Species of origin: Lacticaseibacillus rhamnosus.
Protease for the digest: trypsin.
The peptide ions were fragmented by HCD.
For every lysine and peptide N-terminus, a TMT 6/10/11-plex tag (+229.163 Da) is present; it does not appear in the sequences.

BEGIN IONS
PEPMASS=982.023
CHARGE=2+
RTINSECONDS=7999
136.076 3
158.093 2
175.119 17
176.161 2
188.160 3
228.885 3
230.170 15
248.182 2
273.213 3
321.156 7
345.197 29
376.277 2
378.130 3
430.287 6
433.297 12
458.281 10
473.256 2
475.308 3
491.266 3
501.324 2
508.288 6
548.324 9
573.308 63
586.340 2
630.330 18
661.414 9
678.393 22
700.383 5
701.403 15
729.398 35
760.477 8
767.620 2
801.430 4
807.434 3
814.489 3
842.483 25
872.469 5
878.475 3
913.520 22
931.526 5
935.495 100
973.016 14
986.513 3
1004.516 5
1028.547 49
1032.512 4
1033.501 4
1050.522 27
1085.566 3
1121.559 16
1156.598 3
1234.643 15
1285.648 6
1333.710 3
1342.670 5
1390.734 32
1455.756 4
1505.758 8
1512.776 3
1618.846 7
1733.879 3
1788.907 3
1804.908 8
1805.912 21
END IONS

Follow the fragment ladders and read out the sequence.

The precursor has m/z 982.023 and charge 2+, which gives a neutral mass of 1962.031 Da.

Starting from water plus a proton (19.018), the y series reads from the C-terminus:
y1 175.119: +156.101 = R
y? 508.288: +333.169 = an unread stretch
y? 678.393: +170.105 = possibly A + V, or G + L/I (order not shown)
y? 807.434: +129.041 = E
y? 878.475: +71.041 = A
y? 935.495: +57.020 = G
y? 1050.522: +115.027 = a gap consistent with D
y? 1121.559: +71.037 = A
y? 1234.643: +113.084 = L/I
y? 1333.710: +99.067 = V
y? 1390.734: +57.024 = G
y? 1505.758: +115.024 = D
y? 1618.846: +113.088 = L/I
Final y -> MH+: 344.19 = D with the terminal +229.16

The b-ion series, read from the N-terminus, with a start of 1.007 (one proton):
b1 345.197: +344.190 = D with the terminal +229.16
b2 458.281: +113.084 = L/I
b3 573.308: +115.027 = D
b4 630.330: +57.022 = G
b5 729.398: +99.068 = V
b6 842.483: +113.085 = L/I
b7 913.520: +71.037 = A
b8 1028.547: +115.027 = a gap consistent with D
b9 1085.566: +57.019 = G
b10 1156.598: +71.032 = A
b11 1285.648: +129.050 = E
b12 1342.670: +57.022 = G
b13 1455.756: +113.086 = L/I
b14 1512.776: +57.020 = G
b16 1788.907: +276.131 = possibly E + F, or L/I + Y (order not shown)
Step from the last b ion to MH+ less water: 156.12 = R

Result: DLDGVLA<115.027>GAEGLG<276.131>R, incomplete where a mass is shown. L = Leu or Ile.

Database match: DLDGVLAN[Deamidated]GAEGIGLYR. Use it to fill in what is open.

115.027 = N[Deamidated] (calculated 115.027)
276.131 = LY (calculated 276.147)
Its calculated mass is 1962.026 Da, and the precursor gives 1962.031.

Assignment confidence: confident, 99%
Explained peaks: 175.12 (y1), 508.29 (y4), 678.39 (y6), 807.43 (y7), 878.48 (y8), 935.50 (y9), 1050.52 (y10), 1121.56 (y11), 1234.64 (y12), 1333.71 (y13), 1390.73 (y14), 1505.76 (y15), 1618.85 (y16), 345.20 (b1), 458.28 (b2), 573.31 (b3), 630.33 (b4), 729.40 (b5), 842.48 (b6), 913.52 (b7), 1028.55 (b8), 1085.57 (b9), 1156.60 (b10), 1285.65 (b11), 1342.67 (b12), 1455.76 (b13), 1512.78 (b14), 1788.91 (b16), 158.09 (y1-NH3), 321.16 (y2-NH3), 491.27 (y4-NH3), 1032.51 (y10-H2O), 1033.50 (y10-NH3), 430.29 (a2), 701.40 (a5), 814.49 (a6), 973.02 (precursor-H2O^2), 136.08 (imm. Y), 230.17 (whole tag)